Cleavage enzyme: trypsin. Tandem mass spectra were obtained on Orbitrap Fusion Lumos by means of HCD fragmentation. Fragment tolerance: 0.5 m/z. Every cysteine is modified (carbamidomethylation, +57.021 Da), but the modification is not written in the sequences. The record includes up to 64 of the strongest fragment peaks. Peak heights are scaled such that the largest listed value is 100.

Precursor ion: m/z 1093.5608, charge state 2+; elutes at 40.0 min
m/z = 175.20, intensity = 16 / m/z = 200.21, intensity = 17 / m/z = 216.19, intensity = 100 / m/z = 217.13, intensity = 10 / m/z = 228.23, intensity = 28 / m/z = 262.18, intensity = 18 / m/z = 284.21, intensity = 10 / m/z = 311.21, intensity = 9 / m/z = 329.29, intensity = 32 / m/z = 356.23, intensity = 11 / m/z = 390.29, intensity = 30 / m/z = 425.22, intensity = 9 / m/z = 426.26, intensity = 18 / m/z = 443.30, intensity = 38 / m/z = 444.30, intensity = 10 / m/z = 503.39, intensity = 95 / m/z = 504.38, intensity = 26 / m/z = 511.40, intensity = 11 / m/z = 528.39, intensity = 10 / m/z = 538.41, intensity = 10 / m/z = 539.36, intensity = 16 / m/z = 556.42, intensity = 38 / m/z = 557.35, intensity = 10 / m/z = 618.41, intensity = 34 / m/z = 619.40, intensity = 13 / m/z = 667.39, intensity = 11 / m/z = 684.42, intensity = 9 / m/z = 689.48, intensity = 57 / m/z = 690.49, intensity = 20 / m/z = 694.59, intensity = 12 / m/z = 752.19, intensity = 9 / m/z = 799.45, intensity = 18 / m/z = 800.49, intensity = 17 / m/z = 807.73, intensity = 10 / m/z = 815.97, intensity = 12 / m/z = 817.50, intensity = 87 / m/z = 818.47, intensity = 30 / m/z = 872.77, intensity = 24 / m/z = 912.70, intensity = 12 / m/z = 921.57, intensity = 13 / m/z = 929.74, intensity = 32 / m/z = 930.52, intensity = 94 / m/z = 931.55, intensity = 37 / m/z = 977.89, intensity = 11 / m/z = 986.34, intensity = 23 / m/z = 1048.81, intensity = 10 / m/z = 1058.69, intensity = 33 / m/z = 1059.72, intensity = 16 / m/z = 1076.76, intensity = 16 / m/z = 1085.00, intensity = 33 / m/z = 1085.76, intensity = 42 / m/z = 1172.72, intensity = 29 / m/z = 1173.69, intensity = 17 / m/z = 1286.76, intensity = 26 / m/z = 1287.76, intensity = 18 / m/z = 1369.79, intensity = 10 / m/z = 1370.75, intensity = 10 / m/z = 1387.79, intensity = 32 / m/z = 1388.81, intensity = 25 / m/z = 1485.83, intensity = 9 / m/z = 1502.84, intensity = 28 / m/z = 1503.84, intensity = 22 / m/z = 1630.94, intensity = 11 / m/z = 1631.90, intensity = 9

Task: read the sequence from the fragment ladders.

Precursor m/z 1093.5608, charge 2+, neutral mass 2185.107 Da.

Reading the y ions from the C-terminus, with water plus a proton (19.018) as the start:
y1 175.20: +156.18 = R
y2 262.18: +86.98 = S
y3 390.29: +128.11 = K/Q
y4 503.39: +113.10 = L/I
y5 618.41: +115.02 = D
y6 689.48: +71.07 = A
y7 817.50: +128.02 = K/Q
y8 930.52: +113.02 = L/I
y9 1058.69: +128.17 = K/Q
y10 1172.72: +114.03 = N
y11 1286.76: +114.04 = N
y12 1387.79: +101.03 = T
y13 1502.84: +115.05 = D
y14 1630.94: +128.10 = K/Q
Going from the last y ion to the whole peptide (MH+): 555.17 = an unassigned stretch

b series from the N-terminal end, starting value H+ (1.007):
b2 216.19: +215.18 = a gap consistent with K/Q + S, or N + T
b3 329.29: +113.10 = L/I
b4 443.30: +114.01 = N
b5 556.42: +113.12 = L/I
b6 684.42: +128.00 = K/Q
b7 799.45: +115.03 = D
b? 1369.79: +570.34 = an unassigned stretch

Together the steps give <gap 215.18>LNL(K/Q)DTNN(K/Q)L(K/Q)ADL(K/Q)SR, with each open stretch written as its mass. Each L may be isoleucine.

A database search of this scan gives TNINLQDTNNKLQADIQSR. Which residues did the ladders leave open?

- TN: calculated 215.091, observed 215.18
Whole peptide: calculated 2185.109 Da, measured 2185.107.

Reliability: almost certain
Annotated peaks: 175.20 is y1; 216.19 is b2; 262.18 is y2; 311.21 is b3-H2O; 329.29 is b3; 390.29 is y3; 425.22 is b4-H2O; 426.26 is b4-NH3; 443.30 is b4; 444.30 is b4 M+1; 503.39 is y4; 504.38 is y4 M+1; 528.39 is a5; 538.41 is b5-H2O; 539.36 is b5-NH3; 556.42 is b5; 557.35 is b5 M+1; 618.41 is y5; 619.40 is y5 M+1; 667.39 is b6-NH3; 684.42 is b6; 689.48 is y6; 690.49 is y6 M+1; 694.59 is y12++; 752.19 is y13++; 799.45 is b7; 815.97 is y14++; 817.50 is y7; 818.47 is y7 M+1; 872.77 is y15++; 929.74 is y16++; 930.52 is y8; 931.55 is y8 M+1; 986.34 is y17++; 1058.69 is y9; 1059.72 is y9 M+1; 1085.00 is precursor-H2O++; 1172.72 is y10; 1173.69 is y10 M+1; 1286.76 is y11; 1287.76 is y11 M+1; 1369.79 is b12; 1370.75 is y12-NH3; 1387.79 is y12; 1388.81 is y12 M+1; 1485.83 is y13-NH3; 1502.84 is y13; 1503.84 is y13 M+1; 1630.94 is y14; 1631.90 is y14 M+1